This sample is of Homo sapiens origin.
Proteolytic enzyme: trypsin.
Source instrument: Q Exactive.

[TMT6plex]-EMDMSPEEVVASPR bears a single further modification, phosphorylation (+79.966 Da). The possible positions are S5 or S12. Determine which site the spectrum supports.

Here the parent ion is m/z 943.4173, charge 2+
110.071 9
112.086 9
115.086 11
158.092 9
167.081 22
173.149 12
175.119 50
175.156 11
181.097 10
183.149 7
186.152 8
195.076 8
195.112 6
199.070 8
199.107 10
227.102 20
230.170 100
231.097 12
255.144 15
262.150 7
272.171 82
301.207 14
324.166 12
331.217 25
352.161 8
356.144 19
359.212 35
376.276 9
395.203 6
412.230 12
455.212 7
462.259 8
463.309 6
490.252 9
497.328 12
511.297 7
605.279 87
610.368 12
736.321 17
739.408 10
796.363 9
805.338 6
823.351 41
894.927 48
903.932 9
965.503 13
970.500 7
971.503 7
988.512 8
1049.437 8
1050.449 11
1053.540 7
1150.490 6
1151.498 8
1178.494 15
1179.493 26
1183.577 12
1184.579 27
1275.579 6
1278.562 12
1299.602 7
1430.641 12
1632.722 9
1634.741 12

The modification lies on S12, hence [TMT6plex]-EMDMSPEEVVAS[Phospho]PR. Checked against b5 at 823.351, b7 at 1049.437 and b8 at 1178.494: S12 fits, no fit for S5.

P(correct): 99%
Explained peaks:
230.170: whole tag
605.279: b3
272.171: y2
175.119: y1
823.351: b5
359.212: b1
331.217: a1
227.102: int. PE
356.144: int. PEE
736.321: b4
255.144: y2-NH3
1178.494: b8
965.503: y9-H3PO4
412.230: y4-H3PO4
610.368: y6-H3PO4
1183.577: y11-H3PO4
739.408: y7-H3PO4
199.107: int. PE-CO
158.092: y1-NH3
490.252: b2
112.086: R-NH3 immonium
1151.498: a8 isotope
1049.437: b7
462.259: a2
511.297: y5-H3PO4
455.212: int. PEEV
805.338: b5-H2O
1150.490: a8